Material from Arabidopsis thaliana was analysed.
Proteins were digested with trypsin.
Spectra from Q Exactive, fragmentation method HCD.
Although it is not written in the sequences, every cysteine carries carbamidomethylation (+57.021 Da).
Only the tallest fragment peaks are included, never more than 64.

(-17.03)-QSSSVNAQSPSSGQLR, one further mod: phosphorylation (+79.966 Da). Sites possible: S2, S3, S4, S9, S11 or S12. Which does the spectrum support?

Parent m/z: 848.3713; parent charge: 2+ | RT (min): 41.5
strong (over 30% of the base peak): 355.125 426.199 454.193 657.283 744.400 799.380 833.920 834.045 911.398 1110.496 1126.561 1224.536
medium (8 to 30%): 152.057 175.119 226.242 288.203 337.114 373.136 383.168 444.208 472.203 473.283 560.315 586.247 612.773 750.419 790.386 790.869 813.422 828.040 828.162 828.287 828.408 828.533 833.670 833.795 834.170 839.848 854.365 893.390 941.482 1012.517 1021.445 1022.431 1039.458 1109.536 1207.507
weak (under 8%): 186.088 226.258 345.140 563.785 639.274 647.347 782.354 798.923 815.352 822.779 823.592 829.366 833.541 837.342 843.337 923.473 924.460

The ions y6 at 647.347 and y7 at 744.400 fit S9 and not S11. On the basis of y5 at 560.315, y6 at 647.347 and y7 at 744.400, the site that fits is S9, not S12. Placement on S9 fits b7 at 657.283, y8 at 911.398 and y11 at 1224.536; placement on S4 does not. Answer: S9 ((-17.03)-QSSSVNAQS(+79.97)PSSGQLR).

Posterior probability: 99%
Fragment assignments:
* 175.119 = y1
* 186.088 = internal NA
* 288.203 = y2
* 345.140 = a4
* 355.125 = b4-H2O
* 373.136 = b4
* 444.208 = a5
* 454.193 = b5-H2O
* 472.203 = b5
* 473.283 = y4
* 560.315 = y5
* 563.785 = y11-H3PO4^2
* 586.247 = b6
* 612.773 = y11^2
* 639.274 = b7-H2O
* 647.347 = y6
* 657.283 = b7
* 744.400 = y7
* 799.380 = p-H3PO4^2
* 813.422 = y8-H3PO4
* 854.365 = b9-H3PO4
* 893.390 = y8-H2O
* 911.398 = y8
* 941.482 = y9-H3PO4
* 1012.517 = y10-H3PO4
* 1021.445 = y9-H2O
* 1022.431 = y9-NH3
* 1039.458 = y9
* 1110.496 = y10
* 1126.561 = y11-H3PO4
* 1207.507 = y11-NH3
* 1224.536 = y11